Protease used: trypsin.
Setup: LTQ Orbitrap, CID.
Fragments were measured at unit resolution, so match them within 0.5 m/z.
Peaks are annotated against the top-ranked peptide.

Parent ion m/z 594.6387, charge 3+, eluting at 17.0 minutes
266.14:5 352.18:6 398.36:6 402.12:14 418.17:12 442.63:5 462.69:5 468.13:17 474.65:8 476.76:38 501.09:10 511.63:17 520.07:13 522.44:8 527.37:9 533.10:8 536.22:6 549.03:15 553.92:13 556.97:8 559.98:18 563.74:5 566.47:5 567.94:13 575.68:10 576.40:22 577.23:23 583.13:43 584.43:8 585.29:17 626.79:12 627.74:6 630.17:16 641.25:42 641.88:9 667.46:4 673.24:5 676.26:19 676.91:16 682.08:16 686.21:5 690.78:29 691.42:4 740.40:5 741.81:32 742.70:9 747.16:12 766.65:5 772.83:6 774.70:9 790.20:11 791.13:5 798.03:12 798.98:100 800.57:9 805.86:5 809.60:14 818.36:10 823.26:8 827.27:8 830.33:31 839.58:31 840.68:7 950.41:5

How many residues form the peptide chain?
16 residues long.

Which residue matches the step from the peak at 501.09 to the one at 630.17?
Measured gap 129.08 versus residue mass 129.04: a match to glutamate (E).

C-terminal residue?
K (lysine).

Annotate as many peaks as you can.
402.12 → y(4)
476.76 → b(8)++
501.09 → y(5)
520.07 → b(9)++
533.10 → y(14)+++
549.03 → y(10)++
577.23 → b(10)++
626.79 → y(11)++
630.17 → y(6)
641.25 → b(11)++
676.26 → y(12)++
686.21 → b(6)
690.78 → b(12)++
741.81 → y(13)++
774.70 → b(14)++
798.98 → y(14)++
818.36 → b(15)++
823.26 → b(7)
830.33 → y(8)

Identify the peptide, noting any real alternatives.
NANMVRHESLEVPASK (prob. 99%)

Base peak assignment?
What appears at m/z 798.98 is y(14)++, namely the last 14 residues (NMVRHESLEVPASK), charge 2+.